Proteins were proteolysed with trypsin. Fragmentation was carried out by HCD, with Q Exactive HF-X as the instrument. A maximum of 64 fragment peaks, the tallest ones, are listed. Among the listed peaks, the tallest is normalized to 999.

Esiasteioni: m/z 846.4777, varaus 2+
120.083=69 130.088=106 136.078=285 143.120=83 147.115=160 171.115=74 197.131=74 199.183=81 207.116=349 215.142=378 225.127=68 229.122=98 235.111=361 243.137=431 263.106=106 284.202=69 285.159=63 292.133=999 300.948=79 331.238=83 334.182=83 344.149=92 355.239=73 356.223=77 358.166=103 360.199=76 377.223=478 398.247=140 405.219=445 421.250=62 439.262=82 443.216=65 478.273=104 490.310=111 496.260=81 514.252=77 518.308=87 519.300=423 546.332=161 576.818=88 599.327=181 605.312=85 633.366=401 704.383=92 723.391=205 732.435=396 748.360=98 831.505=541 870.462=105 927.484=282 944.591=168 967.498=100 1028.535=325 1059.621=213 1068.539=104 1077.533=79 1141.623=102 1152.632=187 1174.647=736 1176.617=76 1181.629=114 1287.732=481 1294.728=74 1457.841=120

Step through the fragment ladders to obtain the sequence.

Taking the precursor at m/z 846.4777 with its charge of 2+, we get a neutral mass of 1690.941 Da.

The y series goes from the C-terminus, and its starting value is water plus a proton (19.018):
y1 147.115: +128.097 = K
y3 331.238: +184.123 = possibly A + L/I
y5 546.332: +215.094 = possibly N + T, or Q + S
y6 633.366: +87.034 = S
y7 732.435: +99.069 = V
y8 831.505: +99.070 = V
y9 944.591: +113.086 = L/I
y10 1059.621: +115.030 = D
y11 1174.647: +115.026 = D
y12 1287.732: +113.085 = L/I
y14 1457.841: +170.109 = possibly A + V, or G + L/I
Gap from the last y ion to MH+: 234.11 = possibly A + Y, or F + S, or H + P

b-ion series, N-terminus onward, starting at 1.007 (a proton):
b2 235.111: +234.104 = possibly A + Y, or F + S, or H + P
b3 292.133: +57.022 = G
b4 405.219: +113.086 = L/I
b5 518.308: +113.089 = L/I
b7 748.360: +230.052 = a gap consistent with D + D

So far the sequence reads [gap 234.104]GLLDDLVVS[gap 215.094][gap 184.123]K, with masses in place of the unread parts. L is written for L/I.

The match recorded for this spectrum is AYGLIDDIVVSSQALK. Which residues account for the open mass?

AY accounts for the 234.104 gap (calc. 234.100).
SQ accounts for the 215.094 gap (calc. 215.091).
AL accounts for the 184.123 gap (calc. 184.121).
Whole peptide: calculated 1690.914 Da, measured 1690.941.

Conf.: 99%
Identified fragments: 147.115 y1, 331.238 y3, 546.332 y5, 633.366 y6, 732.435 y7, 831.505 y8, 944.591 y9, 1059.621 y10, 1174.647 y11, 1287.732 y12, 1457.841 y14, 235.111 b2, 292.133 b3, 405.219 b4, 518.308 b5, 748.360 b7, 130.088 y1-NH3, 207.116 a2, 377.223 a4, 490.310 a5, 143.120 GL-CO internal, 171.115 GL internal, 229.122 ID internal, 284.202 GLI internal, 334.182 YGL internal, 344.149 IDD internal, 136.078 Y immonium